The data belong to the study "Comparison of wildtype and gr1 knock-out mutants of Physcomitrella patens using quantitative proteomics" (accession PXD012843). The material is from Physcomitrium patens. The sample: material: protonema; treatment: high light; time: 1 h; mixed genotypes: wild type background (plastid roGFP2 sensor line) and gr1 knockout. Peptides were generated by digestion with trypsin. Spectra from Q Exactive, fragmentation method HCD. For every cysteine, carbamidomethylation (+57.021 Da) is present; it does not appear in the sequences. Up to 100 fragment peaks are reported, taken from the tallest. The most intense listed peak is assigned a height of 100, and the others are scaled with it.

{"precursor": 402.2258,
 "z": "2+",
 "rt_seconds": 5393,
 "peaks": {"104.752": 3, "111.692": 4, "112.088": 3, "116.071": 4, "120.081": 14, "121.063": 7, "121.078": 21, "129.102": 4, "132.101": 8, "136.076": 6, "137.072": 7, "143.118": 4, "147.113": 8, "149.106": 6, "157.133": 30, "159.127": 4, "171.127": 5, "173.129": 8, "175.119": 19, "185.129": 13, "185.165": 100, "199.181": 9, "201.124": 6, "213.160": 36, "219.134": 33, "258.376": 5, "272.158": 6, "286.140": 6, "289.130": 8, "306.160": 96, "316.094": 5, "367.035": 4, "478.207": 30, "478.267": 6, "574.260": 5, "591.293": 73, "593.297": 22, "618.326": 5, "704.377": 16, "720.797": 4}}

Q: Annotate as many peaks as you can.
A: 175.119 -> y1 +R, 306.160 -> y2 +M, 478.207 -> y4 +GD, 591.293 -> y5 +L, 704.377 -> y6 +L, 213.160 -> b2 +VL, 289.130 -> y2-NH3, 574.260 -> y5-NH3, 185.165 -> a2, 286.140 -> internal-LGD, 112.088 -> imm R-NH3

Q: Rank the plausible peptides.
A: VLLGDMR
Estimated confidence: very high

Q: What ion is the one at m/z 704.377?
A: m/z 704.377 is labelled y6, which refers to the last 6 residues (LLGDMR), charge 1+.

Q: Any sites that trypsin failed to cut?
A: Missed sites: 0.